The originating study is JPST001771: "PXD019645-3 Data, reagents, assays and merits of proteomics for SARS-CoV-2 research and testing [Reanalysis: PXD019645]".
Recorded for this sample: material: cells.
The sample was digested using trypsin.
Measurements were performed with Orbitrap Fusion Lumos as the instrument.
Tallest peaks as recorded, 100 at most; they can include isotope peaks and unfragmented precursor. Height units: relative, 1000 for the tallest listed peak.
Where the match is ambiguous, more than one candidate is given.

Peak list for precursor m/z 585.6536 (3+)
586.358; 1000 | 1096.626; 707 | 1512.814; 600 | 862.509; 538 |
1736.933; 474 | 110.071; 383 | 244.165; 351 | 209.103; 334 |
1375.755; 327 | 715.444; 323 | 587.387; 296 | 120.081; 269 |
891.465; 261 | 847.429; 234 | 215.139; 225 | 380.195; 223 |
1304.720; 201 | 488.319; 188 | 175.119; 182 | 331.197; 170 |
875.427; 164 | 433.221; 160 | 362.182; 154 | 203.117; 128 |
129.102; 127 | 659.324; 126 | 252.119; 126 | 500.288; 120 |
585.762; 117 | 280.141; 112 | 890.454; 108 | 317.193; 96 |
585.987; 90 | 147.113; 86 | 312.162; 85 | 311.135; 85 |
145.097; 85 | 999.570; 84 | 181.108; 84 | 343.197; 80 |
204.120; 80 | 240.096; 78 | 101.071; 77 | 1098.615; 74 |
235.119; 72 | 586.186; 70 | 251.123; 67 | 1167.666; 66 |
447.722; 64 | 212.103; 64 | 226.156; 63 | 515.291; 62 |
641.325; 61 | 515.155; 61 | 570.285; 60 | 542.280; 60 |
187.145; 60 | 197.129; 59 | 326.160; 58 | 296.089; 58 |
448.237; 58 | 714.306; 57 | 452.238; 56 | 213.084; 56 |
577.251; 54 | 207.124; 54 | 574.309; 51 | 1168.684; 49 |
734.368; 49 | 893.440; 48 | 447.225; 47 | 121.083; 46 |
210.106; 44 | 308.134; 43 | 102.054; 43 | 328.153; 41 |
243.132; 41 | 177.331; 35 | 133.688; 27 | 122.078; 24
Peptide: ELHAHAPHFQVSLLR, confident
Mass error: +0.8 ppm | Matched intensity: 54% | Backbone bonds with an ion: 11 of 14 | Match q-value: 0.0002 | Neutral mass: 1753.939 Da | Residues whose order the peaks leave open: E1-L2, S12-L14
Matched peaks: 175.119 = y1+, 488.319 = y4+, 587.387 = y5+, 715.444 = y6+, 862.509 = y7+, 999.570 = y8+, 500.288 = y8++, 1096.626 = y9+, 1167.666 = y10+, 1304.720 = y11+, 1375.755 = y12+, 1512.814 = y13+, 243.132 = b2+, 380.195 = b3+, 659.324 = b6+, 893.440 = b8+, 447.225 = b8++, 362.182 = b3-H2O+, 433.221 = b4-H2O+, 875.427 = b8-H2O+, 102.054 = a1+, 215.139 = a2+, 181.108 = internal-HA-CO, 207.124 = internal-PH-CO, 209.103 = internal-HA, 235.119 = internal-PH, 280.141 = internal-AHA, 101.071 = imm. Q, 110.071 = imm. H, 120.081 = imm. F, 121.083 = imm. F 13C, 210.106 = internal-HA 13C